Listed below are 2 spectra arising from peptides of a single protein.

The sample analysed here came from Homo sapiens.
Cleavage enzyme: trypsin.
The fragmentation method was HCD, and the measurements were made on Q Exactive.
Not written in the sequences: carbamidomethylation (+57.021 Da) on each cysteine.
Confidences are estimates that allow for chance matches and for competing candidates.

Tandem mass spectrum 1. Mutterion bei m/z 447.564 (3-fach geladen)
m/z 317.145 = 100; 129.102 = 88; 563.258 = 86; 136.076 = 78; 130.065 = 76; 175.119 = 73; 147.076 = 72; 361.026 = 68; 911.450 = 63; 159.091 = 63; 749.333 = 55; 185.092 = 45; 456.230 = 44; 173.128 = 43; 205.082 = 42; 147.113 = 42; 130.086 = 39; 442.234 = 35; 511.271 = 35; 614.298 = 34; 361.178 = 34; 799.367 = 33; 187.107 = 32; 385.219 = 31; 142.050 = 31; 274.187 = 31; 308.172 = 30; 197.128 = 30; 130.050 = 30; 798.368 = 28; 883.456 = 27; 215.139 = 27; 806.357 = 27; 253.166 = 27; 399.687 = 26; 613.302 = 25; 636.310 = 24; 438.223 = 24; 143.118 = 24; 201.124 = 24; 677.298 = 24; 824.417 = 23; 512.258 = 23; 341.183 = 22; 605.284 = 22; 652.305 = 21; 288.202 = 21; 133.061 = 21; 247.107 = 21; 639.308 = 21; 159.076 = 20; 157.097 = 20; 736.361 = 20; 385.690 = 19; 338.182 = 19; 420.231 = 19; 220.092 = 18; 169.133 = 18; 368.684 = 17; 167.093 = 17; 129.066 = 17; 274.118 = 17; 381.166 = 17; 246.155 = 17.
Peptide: LSSCRAVHLPSGG
Chance of being right: 0.99
Fragment ions:
133.061	y(2)
173.128	a(2)
201.124	b(2)
220.092	y(3)
317.145	y(4)
456.230	b(8) 2+
614.298	y(12) 2+
883.456	a(8)
911.450	b(8)

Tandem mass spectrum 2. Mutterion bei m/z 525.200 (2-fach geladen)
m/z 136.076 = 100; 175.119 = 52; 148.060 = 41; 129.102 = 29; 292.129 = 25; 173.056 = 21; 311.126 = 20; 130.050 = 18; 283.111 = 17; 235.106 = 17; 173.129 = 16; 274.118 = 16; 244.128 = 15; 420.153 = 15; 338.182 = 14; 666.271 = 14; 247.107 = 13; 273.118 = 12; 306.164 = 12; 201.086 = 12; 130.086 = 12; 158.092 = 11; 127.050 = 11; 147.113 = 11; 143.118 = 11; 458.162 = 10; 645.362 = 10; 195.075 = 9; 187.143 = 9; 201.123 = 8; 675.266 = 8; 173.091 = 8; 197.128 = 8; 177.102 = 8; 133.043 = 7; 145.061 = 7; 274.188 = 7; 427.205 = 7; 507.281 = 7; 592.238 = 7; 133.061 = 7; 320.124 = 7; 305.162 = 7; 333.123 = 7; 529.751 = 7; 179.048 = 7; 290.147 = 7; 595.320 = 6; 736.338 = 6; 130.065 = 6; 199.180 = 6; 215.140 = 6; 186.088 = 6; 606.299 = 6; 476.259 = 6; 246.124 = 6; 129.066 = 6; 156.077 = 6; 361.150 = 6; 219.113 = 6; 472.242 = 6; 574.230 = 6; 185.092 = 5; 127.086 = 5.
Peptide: GDFSGQM[Oxidation]YE
Chance of being right: 0.99
Fragment ions:
130.050	y(1)-H2O
136.076	imm. Y
145.061	a(2)
148.060	y(1)
173.056	b(2)
273.118	SGQ internal
292.129	a(3)
311.126	y(2)
320.124	b(3)
333.123	GQM[Oxidation] internal
420.153	SGQM[Oxidation] internal
458.162	y(3)
574.230	b(6)-H2O
592.238	b(6)
666.271	y(6)-CH4SO

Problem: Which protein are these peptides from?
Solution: Gamma-crystallin S (CRYGS, P22914).

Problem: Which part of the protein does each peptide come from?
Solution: LSSCRAVHLPSGG (80-92), GDFSGQMYE (102-110).

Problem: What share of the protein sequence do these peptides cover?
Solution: 22 out of 178 residues (12%).